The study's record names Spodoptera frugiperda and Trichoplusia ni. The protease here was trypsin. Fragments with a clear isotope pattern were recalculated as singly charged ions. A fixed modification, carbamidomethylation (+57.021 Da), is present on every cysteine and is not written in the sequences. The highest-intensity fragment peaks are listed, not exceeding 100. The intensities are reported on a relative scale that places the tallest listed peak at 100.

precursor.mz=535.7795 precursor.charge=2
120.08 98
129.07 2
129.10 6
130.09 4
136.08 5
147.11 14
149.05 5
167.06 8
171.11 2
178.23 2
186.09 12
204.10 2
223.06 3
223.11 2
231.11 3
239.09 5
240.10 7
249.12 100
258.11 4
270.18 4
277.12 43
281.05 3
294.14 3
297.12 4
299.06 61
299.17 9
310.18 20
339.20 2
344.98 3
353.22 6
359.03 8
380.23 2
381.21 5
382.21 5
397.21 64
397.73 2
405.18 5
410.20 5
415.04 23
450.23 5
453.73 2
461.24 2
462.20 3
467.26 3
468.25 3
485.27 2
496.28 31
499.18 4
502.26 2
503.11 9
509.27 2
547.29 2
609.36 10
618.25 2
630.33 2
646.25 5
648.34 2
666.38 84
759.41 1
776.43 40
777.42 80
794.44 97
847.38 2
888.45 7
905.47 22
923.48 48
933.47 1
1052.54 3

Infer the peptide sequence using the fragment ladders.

The neutral mass of the precursor (m/z 535.7795, 2+) is 1069.544 Da.

Stepping through the y ions from the C-terminus, beginning from water plus a proton (19.018):
y1 147.11: +128.09 = K
y2 310.18: +163.07 = Y
y3 397.21: +87.03 = S
y4 496.28: +99.07 = V
y5 609.36: +113.08 = L/I
y6 666.38: +57.02 = G
y7 794.44: +128.06 = Q
y8 923.48: +129.04 = E
From the last y ion up to MH+: 147.07 = F

The b-ion series, read from the N-terminus, with a start of 1.007 (one proton):
b2 277.12: +276.11 = a gap that could be E + F
b3 405.18: +128.06 = Q
b4 462.20: +57.02 = G

matched_peptide = FEQGLVSYK; calculated_mass = 1069.544 Da. The mass differences alone cannot distinguish L from I.

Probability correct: 99%
Identified fragments: 120.08 F immonium; 129.10 y1-H2O; 130.09 y1-NH3; 136.08 Y immonium; 147.11 y1; 171.11 internal-GL; 240.10 internal-EQ-H2O; 249.12 a2; 258.11 internal-EQ; 277.12 b2; 299.17 internal-QGL; 310.18 y2; 397.21 y3; 397.73 y7++; 405.18 b3; 453.73 y8-NH3++; 462.20 b4; 496.28 y4; 609.36 y5; 666.38 y6; 776.43 y7-H2O; 777.42 y7-NH3; 794.44 y7; 905.47 y8-H2O; 923.48 y8